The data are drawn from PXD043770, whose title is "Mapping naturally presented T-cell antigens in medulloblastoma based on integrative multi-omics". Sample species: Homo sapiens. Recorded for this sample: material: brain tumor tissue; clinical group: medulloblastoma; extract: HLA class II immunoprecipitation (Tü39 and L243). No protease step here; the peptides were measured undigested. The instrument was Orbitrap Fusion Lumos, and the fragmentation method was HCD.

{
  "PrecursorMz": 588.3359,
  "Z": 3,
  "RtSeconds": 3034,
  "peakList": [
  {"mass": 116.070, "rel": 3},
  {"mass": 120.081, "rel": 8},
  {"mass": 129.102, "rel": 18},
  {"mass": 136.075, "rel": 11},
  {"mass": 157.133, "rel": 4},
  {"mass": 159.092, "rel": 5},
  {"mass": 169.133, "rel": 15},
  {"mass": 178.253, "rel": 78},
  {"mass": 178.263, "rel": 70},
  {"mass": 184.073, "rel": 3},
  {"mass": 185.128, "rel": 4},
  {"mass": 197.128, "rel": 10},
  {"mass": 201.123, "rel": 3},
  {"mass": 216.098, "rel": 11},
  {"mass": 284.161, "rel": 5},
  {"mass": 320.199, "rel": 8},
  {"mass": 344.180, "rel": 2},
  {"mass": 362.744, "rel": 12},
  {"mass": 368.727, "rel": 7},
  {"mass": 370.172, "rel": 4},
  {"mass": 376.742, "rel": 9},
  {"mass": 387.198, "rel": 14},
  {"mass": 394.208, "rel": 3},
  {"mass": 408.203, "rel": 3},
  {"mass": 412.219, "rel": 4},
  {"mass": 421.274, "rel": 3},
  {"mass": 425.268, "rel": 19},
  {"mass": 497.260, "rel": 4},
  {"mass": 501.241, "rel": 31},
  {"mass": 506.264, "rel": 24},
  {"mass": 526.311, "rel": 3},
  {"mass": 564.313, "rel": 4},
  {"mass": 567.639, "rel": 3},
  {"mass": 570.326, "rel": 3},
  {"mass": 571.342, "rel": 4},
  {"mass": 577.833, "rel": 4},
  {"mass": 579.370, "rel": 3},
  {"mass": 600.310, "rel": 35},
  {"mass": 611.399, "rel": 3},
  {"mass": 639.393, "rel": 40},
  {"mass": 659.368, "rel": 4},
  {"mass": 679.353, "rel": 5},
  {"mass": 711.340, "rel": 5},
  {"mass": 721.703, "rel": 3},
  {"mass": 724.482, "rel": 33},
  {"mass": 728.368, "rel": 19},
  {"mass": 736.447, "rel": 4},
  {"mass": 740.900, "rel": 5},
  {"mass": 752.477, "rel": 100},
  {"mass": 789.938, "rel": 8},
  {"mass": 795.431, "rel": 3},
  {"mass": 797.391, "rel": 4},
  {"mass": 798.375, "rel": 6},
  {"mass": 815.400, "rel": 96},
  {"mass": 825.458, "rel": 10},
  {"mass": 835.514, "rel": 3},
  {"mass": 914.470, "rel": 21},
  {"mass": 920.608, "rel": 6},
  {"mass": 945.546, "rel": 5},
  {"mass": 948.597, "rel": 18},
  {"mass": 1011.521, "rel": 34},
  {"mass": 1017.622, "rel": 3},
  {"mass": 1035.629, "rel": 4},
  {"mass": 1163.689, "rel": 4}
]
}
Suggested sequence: IAARLNIPVSQVNPRD (0.99)
Modified residues: none; Calculated mass: 1761.9850 Da; Cleavages seen: 10 of 15; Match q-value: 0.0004; Order not shown by the fragments: A3-N6, P14-D16
Fragment assignments: 752.477 is b(7) | 815.400 is y(7) | 639.393 is b(6) | 600.310 is y(5) | 1011.521 is y(9) | 724.482 is a(7) | 501.241 is y(4) | 506.264 is y(9)^2 | 914.470 is y(8) | 728.368 is y(6) | 425.268 is b(8)^2 | 948.597 is b(9) | 169.133 is int. PV-CO | 387.198 is y(3) | 216.098 is int. SQ | 197.128 is int. PV | 825.458 is y(15)^2 | 376.742 is b(7)^2 | 789.938 is y(14)^2 | 320.199 is b(6)^2 | 920.608 is a(9) | 798.375 is y(7)-NH3 | 284.161 is int. PVS | 711.340 is y(6)-NH3 | 1035.629 is b(10) | 1163.689 is b(11) | 157.133 is a(2) | 497.260 is y(9)-H2O^2 | 185.128 is b(2) | 370.172 is y(3)-NH3 | 797.391 is y(7)-H2O | 412.219 is int. PVSQ | 1017.622 is b(10)-H2O | 408.203 is y(7)^2 | 611.399 is a(6)